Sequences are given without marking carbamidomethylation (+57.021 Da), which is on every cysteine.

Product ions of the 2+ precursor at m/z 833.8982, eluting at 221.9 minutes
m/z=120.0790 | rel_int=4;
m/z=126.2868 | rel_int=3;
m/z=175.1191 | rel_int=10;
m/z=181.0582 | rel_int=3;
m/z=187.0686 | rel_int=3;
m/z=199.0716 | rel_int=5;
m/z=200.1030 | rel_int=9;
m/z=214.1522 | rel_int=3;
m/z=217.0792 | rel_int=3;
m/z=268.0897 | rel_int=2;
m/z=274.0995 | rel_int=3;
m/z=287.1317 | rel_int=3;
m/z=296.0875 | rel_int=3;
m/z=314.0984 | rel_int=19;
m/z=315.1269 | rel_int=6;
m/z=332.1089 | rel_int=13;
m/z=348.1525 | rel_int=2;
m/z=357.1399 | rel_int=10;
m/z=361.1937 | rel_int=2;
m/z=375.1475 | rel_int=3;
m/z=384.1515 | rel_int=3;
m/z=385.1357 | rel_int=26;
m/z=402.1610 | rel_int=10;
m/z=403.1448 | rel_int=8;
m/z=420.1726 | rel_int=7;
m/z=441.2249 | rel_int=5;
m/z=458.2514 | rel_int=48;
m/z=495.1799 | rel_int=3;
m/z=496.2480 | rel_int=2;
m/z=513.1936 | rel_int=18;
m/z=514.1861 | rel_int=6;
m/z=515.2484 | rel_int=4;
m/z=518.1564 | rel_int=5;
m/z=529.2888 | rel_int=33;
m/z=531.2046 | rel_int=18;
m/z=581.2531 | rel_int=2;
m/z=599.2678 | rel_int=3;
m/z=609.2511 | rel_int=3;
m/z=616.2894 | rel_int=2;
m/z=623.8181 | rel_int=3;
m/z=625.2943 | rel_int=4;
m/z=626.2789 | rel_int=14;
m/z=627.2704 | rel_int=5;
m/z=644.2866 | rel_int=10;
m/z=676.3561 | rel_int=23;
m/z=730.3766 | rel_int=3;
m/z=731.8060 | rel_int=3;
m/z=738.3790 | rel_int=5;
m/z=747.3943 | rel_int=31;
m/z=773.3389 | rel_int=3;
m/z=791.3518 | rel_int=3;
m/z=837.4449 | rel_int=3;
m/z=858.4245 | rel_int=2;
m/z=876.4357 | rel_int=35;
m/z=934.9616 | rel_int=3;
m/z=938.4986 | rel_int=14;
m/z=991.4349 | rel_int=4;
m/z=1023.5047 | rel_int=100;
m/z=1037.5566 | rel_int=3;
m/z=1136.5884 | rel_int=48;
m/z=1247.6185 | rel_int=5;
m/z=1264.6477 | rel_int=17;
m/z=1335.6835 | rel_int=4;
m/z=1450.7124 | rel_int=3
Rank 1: ESDAQIFEAFAPWR (confident, 99%)
Modified residues: none
Monoisotopic mass: 1665.7787 Da
Precursor mass error: +1.9 ppm
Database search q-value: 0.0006
Annotation: y1 = 175.1191; y3 = 458.2514; y4 = 529.2888; y5 = 676.3561; y6 = 747.3943; y7 = 876.4357; y8 = 1023.5047; y9 = 1136.5884; y10 = 1264.6477; y11 = 1335.6835; y12 = 1450.7124; b2 = 217.0792; b3 = 332.1089; b4 = 403.1448; b5 = 531.2046; b6 = 644.2866; b7 = 791.3518; b9 = 991.4349; y3-NH3 = 441.2249; y7-H2O = 858.4245; y10-NH3 = 1247.6185; y10-H2O(2+) = 623.8181; b2-H2O = 199.0716; b3-H2O = 314.0984; b4-H2O = 385.1357; b5-H2O = 513.1936; b6-H2O = 626.2789; b7-H2O = 773.3389; a6 = 616.2894; int(AQ) = 200.1030; int(FEA) = 348.1525; int(SDAQ) = 402.1610; imm(F) = 120.0790

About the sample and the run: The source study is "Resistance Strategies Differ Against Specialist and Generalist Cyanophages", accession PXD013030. The enzyme used for digestion was trypsin. Instrument: Q Exactive, HCD.